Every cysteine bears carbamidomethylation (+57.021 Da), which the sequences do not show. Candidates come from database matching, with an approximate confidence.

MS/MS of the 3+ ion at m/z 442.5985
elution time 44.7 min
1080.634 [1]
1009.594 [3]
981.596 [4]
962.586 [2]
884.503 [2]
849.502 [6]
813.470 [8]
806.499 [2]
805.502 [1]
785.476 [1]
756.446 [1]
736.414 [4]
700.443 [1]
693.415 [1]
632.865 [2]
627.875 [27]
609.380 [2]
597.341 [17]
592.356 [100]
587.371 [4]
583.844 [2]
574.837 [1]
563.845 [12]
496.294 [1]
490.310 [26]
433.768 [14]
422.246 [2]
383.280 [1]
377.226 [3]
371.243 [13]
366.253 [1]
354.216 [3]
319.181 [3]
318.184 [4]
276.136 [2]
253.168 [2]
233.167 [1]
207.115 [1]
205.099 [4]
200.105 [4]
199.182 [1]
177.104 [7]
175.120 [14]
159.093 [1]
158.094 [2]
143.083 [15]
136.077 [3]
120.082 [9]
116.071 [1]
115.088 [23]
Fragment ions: y1 +R (175.120) | y3 +PV (371.243) | y5 +PE (597.341) | y6++ +R (377.226) | y7++ +L (433.768) | y8++ +L (490.310) | y9++ +F (563.845) | y10++ +G (592.356) | y11++ +A (627.875) | b2 +AA (143.083) | b3 +G (200.105) | y1-NH3 (158.094) | y3-NH3 (354.216) | y6-NH3 (736.414) | y7-NH3 (849.502) | y8-NH3 (962.586) | y10-NH3++ (583.844) | a2 (115.088) | GF-CO internal (177.104) | GF internal (205.099) | AGF internal (276.136) | GFL internal (318.184) | LLR internal (383.280) | LRPE internal (496.294) | imm. F (120.082)
Candidate peptides:
* AAGFLLRPEPVR 0.99
Modifications: none | Precursor mass error: +9.1 ppm | Share of listed intensity explained: 86% | Order not shown by the fragments: P8-E9, P10-V11

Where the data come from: Species sampled: Homo sapiens. The spectra were recorded with HCD fragmentation.